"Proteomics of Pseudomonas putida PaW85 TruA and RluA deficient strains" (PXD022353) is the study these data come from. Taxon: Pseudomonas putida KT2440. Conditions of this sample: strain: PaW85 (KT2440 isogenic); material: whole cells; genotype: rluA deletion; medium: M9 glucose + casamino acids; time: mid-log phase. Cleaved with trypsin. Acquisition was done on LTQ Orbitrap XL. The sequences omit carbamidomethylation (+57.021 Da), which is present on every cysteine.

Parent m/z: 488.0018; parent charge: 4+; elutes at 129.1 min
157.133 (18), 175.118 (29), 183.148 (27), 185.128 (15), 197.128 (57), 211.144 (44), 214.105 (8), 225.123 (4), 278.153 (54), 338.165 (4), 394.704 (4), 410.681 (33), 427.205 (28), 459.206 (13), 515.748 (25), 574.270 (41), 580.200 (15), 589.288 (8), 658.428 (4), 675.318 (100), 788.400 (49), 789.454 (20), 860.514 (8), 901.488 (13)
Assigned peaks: y1 175.118 | y3 427.205 | y3^2 214.105 | y4 574.270 | y5 675.318 | y5^2 338.165 | y6 788.400 | y6^2 394.704 | y7 901.488 | b2-NH3 225.123 | b7-H2O^2 410.681 | b8-H2O^2 459.206 | b9-H2O^2 515.748 | internal PL-CO 183.148 | internal PL 211.144
Rank 1: QLQESHDPLIITFHDR (0.90)
Theoretical neutral mass: 1947.9803 Da
Precursor error: -1.1 ppm
Bond coverage: 6 of 15
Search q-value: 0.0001
Protein match: Flagellar brake protein YcgR (ycgR, Q88EQ6)
Position in protein: 26-41
Organism: Pseudomonas putida
Precursor neutral mass: 1947.978 Da
Order taken from the database: Q1-L9, H14-D15